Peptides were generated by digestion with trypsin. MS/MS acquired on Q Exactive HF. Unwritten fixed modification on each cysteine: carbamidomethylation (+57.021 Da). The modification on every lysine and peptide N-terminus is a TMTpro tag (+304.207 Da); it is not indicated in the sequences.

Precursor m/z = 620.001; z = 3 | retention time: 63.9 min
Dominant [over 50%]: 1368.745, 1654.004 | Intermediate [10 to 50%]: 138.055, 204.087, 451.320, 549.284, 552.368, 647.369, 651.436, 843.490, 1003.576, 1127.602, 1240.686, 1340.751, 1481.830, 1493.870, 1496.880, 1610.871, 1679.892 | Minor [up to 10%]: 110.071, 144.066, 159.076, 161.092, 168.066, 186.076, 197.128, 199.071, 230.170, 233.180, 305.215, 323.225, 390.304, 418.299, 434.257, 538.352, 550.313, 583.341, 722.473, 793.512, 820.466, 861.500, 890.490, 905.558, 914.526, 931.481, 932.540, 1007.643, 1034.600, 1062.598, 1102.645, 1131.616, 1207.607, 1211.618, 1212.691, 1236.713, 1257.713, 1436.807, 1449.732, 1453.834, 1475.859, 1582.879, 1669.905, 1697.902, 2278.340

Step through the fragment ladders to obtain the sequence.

At charge 3+, a precursor m/z of 620.001 gives a neutral mass of 1856.981 Da.

The b series is read from the N-terminus and starts from a proton (1.007):
b1 434.257: +433.250 = E with the terminal +304.21
b2 549.284: +115.027 = D
b? 931.481: +382.197 = residues not identified by this step
b? 1127.602: +196.121 = a gap that may be P + V (this step gives no order)
b? 1240.686: +113.084 = L/I
b? 1368.745: +128.059 = Q
b? 1481.830: +113.085 = L/I
b? 1610.871: +129.041 = E
b? 1697.902: +87.031 = S
Whole peptide (MH+, less water) minus the last b ion: 142.08 = perhaps A + A

That gives ED[382.197][196.121]LQLES[142.08]; these steps do not settle the rest. Leu and Ile weigh the same, so both are written L.

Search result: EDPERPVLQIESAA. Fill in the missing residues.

382.197: PER, 382.196 by calculation
196.121: PV, 196.121 by calculation
142.08: AA, 142.074 by calculation
Calculated mass 1856.980 Da; observed 1856.981 Da.

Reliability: almost certain
What each peak is: 161.09 is y2, 305.22 is intact tag, 434.26 is b1, 549.28 is b2, 931.48 is b5, 1127.60 is b7, 1212.69 is a8, 1240.69 is b8, 1340.75 is a9, 1368.75 is b9, 1453.83 is a10, 1481.83 is b10, 1582.88 is a11, 1610.87 is b11, 1669.91 is a12, 1679.89 is b12-H2O, 1697.90 is b12